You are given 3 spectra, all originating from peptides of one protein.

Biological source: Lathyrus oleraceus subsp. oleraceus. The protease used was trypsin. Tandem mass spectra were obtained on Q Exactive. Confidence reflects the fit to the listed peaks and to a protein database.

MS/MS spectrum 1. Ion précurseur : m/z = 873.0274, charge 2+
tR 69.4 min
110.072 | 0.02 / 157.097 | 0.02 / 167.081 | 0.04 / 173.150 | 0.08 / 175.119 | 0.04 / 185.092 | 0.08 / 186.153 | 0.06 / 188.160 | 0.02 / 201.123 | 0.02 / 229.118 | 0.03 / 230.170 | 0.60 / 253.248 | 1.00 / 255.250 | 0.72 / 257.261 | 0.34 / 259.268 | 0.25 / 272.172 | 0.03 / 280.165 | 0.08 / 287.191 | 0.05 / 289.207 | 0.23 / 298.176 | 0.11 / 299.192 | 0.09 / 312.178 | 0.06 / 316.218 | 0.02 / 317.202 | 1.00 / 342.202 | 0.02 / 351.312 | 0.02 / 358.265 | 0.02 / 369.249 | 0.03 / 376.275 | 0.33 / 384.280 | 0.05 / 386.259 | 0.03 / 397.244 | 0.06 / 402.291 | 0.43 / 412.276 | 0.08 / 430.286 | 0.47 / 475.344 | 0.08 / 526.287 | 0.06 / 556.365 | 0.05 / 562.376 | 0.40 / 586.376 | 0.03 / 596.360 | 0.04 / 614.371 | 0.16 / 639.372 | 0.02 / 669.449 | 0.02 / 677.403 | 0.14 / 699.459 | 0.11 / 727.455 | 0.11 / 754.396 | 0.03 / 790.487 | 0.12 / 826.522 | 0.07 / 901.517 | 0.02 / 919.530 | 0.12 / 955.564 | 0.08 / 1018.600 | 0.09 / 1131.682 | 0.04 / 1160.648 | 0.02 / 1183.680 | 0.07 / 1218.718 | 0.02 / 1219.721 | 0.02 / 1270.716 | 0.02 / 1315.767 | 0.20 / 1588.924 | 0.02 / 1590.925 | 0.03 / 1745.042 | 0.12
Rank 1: (tmt)-SIPSIVELDSVK(tmt) [very strong]
Peak identities: 157.097 internal PS-CO; 167.081 internal PS-H2O; 185.092 internal PS; 201.123 internal SI; 229.118 internal VE; 230.170 intact tag; 280.165 internal IPS-H2O; 289.207 a1; 298.176 internal IPS; 317.202 b1; 342.202 internal IVE; 358.265 y1-H2O; 376.275 y1; 397.244 internal PSIV; 402.291 a2; 412.276 b2-H2O; 430.286 b2; 475.344 y2; 526.287 internal PSIVE; 562.376 y3; 586.376 a4; 596.360 b4-H2O; 614.371 b4; 639.372 internal PSIVEL; 677.403 y4; 699.459 a5; 727.455 b5; 790.487 y5; 826.522 b6; 901.517 y6-H2O; 919.530 y6; 955.564 b7; 1018.600 y7; 1131.682 y8; 1183.680 b9; 1218.718 y9; 1219.721 y9 M+1; 1270.716 b10; 1315.767 y10; 1745.042 prec

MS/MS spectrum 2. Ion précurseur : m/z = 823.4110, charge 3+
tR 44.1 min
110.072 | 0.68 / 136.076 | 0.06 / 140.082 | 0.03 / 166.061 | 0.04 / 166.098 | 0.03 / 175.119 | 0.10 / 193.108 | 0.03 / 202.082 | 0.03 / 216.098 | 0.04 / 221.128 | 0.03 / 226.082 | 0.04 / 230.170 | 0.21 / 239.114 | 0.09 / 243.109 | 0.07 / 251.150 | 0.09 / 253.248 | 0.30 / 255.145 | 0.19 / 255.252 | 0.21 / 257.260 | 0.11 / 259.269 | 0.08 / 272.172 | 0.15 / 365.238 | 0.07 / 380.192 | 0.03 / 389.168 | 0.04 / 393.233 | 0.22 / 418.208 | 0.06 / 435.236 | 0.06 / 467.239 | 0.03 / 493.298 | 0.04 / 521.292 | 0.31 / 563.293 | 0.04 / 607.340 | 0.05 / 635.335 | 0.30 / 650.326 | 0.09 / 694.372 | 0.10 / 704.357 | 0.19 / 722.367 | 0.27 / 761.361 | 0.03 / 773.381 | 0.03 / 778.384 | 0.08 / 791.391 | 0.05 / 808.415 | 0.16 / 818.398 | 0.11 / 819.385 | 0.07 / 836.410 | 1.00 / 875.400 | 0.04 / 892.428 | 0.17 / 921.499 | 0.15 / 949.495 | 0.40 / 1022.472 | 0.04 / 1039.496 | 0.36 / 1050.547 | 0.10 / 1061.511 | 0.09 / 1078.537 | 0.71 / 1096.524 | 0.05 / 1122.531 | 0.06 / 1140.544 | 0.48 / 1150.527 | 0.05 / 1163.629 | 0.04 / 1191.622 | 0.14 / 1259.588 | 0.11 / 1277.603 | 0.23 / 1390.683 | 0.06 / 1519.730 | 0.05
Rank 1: (tmt)-YQNSNIEIHTFNQSQYPR [very strong]
Peak identities: 110.072 H immonium; 136.076 Y immonium; 175.119 y1; 202.082 internal NS; 216.098 internal QS; 230.170 intact tag; 239.114 internal HT; 243.109 internal QN; 251.150 internal IH; 255.145 y2-NH3; 272.172 y2; 365.238 a1; 380.192 internal EIH; 393.233 b1; 418.208 y3-NH3; 435.236 y3; 493.298 a2; 521.292 b2; 563.293 y4; 607.340 a3; 635.335 b3; 650.326 y5; 694.372 a4; 704.357 b4-H2O; 722.367 b4; 761.361 y6-NH3; 778.384 y6; 808.415 a5; 818.398 b5-H2O; 819.385 b5-NH3; 836.410 b5; 875.400 y7-NH3; 892.428 y7; 921.499 a6; 949.495 b6; 1022.472 y8-NH3; 1039.496 y8; 1050.547 a7; 1061.511 b7-NH3; 1078.537 b7; 1122.531 y9-H2O; 1140.544 y9; 1163.629 a8; 1191.622 b8; 1259.588 y10-H2O; 1277.603 y10; 1390.683 y11; 1519.730 y12

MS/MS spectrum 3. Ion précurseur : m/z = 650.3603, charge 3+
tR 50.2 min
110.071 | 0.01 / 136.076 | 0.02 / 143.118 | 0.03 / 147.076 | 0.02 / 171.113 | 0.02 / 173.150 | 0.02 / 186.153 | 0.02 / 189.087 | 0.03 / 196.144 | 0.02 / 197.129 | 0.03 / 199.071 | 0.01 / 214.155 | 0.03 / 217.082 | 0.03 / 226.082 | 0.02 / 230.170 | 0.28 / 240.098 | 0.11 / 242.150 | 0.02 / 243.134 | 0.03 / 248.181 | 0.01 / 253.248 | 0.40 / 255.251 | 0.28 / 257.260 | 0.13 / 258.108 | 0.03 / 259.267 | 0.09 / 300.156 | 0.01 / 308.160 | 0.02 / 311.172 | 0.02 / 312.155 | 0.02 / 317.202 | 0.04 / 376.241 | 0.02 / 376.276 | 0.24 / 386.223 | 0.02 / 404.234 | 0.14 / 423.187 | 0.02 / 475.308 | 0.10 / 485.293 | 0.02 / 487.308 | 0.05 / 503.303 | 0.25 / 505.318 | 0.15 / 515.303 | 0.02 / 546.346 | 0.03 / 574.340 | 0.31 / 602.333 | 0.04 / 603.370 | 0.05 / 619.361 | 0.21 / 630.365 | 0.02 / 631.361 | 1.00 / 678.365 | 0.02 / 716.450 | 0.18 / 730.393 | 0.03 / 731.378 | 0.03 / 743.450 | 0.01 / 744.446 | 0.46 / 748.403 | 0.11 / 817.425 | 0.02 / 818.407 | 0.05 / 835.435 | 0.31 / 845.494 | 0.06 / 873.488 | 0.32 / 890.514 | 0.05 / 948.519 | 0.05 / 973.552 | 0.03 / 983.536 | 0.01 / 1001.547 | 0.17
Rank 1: (tmt)-SSVAGLEQISENEK(tmt) [very strong]
Peak identities: 143.118 internal VA-CO; 171.113 internal VA; 189.087 internal SE-CO; 199.071 internal SE-H2O; 214.155 internal QI-CO; 217.082 internal SE; 230.170 intact tag; 240.098 internal EQ-H2O; 242.150 internal QI; 243.134 internal LE; 258.108 internal EQ; 300.156 internal GLE; 317.202 b1; 376.241 a2; 376.276 y1; 386.223 b2-H2O; 404.234 b2; 475.308 a3; 485.293 b3-H2O; 487.308 y2-H2O; 503.303 b3; 505.318 y2; 546.346 a4; 574.340 b4; 602.333 y3-NH3; 603.370 a5; 619.361 y3; 631.361 b5; 716.450 a6; 730.393 y4-H2O; 731.378 y4-NH3; 744.446 b6; 748.403 y4; 817.425 y5-H2O; 818.407 y5-NH3; 835.435 y5; 845.494 a7; 873.488 b7; 948.519 y6; 973.552 a8; 983.536 b8-H2O; 1001.547 b8

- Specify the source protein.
  UTP--glucose-1-phosphate uridylyltransferase (KIW84_021447, A0A9D4Y9Y0, Pisum sativum).

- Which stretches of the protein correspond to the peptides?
  SSVAGLEQISENEK (15-28), YQNSNIEIHTFNQSQYPR (152-169), SIPSIVELDSVK (414-425).

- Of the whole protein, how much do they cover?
  44 out of 471 residues (9%).